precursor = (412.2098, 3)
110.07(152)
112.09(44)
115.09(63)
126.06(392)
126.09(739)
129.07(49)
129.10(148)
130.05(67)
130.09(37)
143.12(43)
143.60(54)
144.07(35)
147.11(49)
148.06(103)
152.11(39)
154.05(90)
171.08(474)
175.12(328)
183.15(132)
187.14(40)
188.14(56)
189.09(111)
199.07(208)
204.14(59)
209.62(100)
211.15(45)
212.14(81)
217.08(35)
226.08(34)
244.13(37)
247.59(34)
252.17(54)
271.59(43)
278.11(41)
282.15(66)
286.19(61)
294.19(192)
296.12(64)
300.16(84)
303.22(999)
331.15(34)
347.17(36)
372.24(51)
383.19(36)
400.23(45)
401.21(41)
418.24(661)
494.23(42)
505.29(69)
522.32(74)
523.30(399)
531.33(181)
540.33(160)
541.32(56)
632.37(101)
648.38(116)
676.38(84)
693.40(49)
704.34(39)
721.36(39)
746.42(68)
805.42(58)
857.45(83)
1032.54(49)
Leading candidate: not identified
Observed mass: 1233.608 Da

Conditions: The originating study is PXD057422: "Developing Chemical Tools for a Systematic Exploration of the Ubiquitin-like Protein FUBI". The sample was sourced from Homo sapiens. Experimental condition: strain: HEK293T; material: cell lysate pulldown; extract: neutravidin affinity pulldown. The protein sample was treated with trypsin for digestion. MS instrument: Orbitrap Exploris 480. Processing: isotope clusters collapsed and converted to charge 1; other peaks left as measured.